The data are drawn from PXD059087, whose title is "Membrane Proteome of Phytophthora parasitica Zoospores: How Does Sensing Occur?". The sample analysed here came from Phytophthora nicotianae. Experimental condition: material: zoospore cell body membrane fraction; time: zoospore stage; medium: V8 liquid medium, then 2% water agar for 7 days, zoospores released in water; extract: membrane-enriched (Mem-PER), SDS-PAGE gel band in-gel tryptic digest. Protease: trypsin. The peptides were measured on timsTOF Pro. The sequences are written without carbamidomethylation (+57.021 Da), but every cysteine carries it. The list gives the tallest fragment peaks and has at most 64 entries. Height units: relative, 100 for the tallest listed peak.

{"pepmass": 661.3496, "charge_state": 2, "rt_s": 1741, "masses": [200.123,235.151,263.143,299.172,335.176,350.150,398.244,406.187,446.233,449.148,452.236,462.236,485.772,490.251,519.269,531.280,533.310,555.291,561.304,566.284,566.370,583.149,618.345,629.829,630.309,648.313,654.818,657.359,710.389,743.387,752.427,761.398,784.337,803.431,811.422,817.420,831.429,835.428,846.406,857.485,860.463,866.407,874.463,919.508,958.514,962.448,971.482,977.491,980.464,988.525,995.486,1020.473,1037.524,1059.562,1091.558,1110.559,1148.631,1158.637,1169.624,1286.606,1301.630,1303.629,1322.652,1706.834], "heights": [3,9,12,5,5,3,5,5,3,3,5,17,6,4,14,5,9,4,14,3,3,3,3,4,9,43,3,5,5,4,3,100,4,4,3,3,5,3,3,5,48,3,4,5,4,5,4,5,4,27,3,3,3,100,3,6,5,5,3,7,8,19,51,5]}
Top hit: YVAQVLELCAR - 99%
Modifications: only the fixed ones
Formula: C58H96N16O17S
Calculated monoisotopic mass: 1320.6860 Da
Mass error: -1.0 ppm
Matched intensity: 61%
Bond coverage: 8 of 10
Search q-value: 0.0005
Observed mass: 1320.685 Da
Order taken from the database: C9-R11
Matched peaks: 406.187 y3+ | 519.269 y4+ | 648.313 y5+ | 761.398 y6+ | 860.463 y7+ | 988.525 y8+ | 1059.562 y9+ | 1158.637 y10+ | 462.236 b4+ | 561.304 b5+ | 803.431 b7+ | 630.309 y5-H2O+ | 743.387 y6-H2O+ | 657.359 b6-NH3+ | 533.310 a5+ | 299.172 internal VAQ